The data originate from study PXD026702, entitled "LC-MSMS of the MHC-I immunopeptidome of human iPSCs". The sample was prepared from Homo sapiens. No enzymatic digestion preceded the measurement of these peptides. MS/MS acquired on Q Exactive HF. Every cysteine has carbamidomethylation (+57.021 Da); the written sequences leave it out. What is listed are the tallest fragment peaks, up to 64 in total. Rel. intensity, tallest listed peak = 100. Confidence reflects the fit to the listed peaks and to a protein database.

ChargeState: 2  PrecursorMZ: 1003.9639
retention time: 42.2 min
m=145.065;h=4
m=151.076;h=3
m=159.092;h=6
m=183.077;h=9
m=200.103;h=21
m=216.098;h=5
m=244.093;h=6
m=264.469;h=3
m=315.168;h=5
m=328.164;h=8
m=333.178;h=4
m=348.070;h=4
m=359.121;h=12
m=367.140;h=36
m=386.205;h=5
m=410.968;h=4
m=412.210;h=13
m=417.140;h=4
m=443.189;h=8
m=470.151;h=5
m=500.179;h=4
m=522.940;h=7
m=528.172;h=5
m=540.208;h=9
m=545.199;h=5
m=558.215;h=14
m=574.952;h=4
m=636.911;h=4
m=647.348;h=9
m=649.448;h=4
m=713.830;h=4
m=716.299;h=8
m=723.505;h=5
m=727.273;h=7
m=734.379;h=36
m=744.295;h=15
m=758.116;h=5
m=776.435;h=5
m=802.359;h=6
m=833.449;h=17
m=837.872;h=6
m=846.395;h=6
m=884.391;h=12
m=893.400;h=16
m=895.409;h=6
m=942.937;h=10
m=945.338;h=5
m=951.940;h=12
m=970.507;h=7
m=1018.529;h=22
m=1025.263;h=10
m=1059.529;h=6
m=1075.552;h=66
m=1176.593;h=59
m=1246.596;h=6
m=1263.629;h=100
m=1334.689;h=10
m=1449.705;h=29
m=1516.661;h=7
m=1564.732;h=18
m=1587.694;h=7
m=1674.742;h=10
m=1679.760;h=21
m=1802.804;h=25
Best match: AQQDDWSTGGQVSRASQVS [99%]
Calculated monoisotopic mass: 2005.9090 Da
Share of listed intensity explained: 76%
Cleavages seen: 15 of 18
Protein: N-terminal kinase-like protein (SCYL1, Q96KG9)
Protein positions: 661-679
Order not shown by the fragments: A1-Q2, G10-Q11, V18-S19
Fragment matches: 333.178 is y3; 647.348 is y6; 734.379 is y7; 833.449 is y8; 1018.529 is y10; 1075.552 is y11; 1176.593 is y12; 1263.629 is y13; 1449.705 is y14; 1564.732 is y15; 1679.760 is y16; 200.103 is b2; 328.164 is b3; 443.189 is b4; 558.215 is b5; 744.295 is b6; 1516.661 is b14; 1587.694 is b15; 1674.742 is b16; 837.872 is b16^2; 1802.804 is b17; 315.168 is y3-H2O; 1246.596 is y13-NH3; 895.409 is y17-H2O^2; 183.077 is b2-NH3; 540.208 is b5-H2O; 727.273 is b6-NH3; 893.400 is b17-NH3^2; 942.937 is b18-NH3^2; 716.299 is a6; 216.098 is SQ internal; 244.093 is QD internal; 359.121 is QDD internal; 386.205 is ASQV internal; 417.140 is DDW internal; 545.199 is QDDW internal; 159.092 is imm(W)